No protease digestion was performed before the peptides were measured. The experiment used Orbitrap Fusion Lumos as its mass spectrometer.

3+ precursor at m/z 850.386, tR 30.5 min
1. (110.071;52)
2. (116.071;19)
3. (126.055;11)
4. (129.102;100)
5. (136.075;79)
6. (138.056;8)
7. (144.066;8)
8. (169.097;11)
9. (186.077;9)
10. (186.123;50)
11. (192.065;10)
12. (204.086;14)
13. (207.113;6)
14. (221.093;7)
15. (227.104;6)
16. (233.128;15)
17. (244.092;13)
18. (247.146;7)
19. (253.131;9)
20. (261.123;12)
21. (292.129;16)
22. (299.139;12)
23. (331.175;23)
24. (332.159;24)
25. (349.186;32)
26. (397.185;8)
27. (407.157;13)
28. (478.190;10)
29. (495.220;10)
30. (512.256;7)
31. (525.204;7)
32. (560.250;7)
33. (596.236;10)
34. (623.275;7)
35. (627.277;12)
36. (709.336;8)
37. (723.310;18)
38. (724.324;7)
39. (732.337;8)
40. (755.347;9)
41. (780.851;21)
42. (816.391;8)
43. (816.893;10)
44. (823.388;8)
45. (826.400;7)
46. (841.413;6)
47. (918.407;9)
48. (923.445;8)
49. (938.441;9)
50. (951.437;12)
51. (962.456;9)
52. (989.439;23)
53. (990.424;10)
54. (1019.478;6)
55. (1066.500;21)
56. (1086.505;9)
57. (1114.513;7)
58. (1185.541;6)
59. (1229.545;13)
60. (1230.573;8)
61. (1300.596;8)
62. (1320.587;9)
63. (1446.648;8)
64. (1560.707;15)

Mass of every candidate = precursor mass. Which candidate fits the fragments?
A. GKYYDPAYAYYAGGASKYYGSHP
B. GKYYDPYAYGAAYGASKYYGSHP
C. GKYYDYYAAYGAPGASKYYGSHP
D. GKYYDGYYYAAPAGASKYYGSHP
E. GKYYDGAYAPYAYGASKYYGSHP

E: GKYYDGAYAPYAYGASKYYGSHP. In terms of matched b and y ions, the counts are 12 for A, 15 for B, 11 for C, 11 for D and 23 for E.

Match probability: 99%
Assignments:
| m/z | ion |
|---|---|
| 136.075 | Imm-Y |
| 110.071 | Imm-H |
| 186.123 | b2 |
| 349.186 | b3 |
| 332.159 | b3-NH3 |
| 989.439 | b9 |
| 331.175 | b3-H2O |
| 1066.500 | y10 |
| 780.851 | y14 2+ |
| 116.071 | y1 |
| 723.310 | y6 |
| 292.129 | int(GAY) |
| 233.128 | int(PY-CO) |
| 1560.707 | y14 |
| 244.092 | int(DGA) |
| 407.157 | int(YDGA) |
| 1229.545 | y11 |
| 261.123 | int(PY) |
| 627.277 | b5 |
| 169.097 | b2-NH3 |
| 816.893 | y15 2+ 13C |
| 495.220 | b9 2+ |
| 918.407 | b8 |
| 1320.587 | b12 |
| 938.441 | y8 |
| 253.131 | y2 |
| 1086.505 | b10 |
| 755.347 | b7 |
| 1300.596 | y12 |
| 397.185 | y4 |
| 1446.648 | y13-NH3 |
| 816.391 | y15 2+ |
| 732.337 | y13 2+ |
| 512.256 | b4 |
| 221.093 | int(YG) |
| 560.250 | y5 |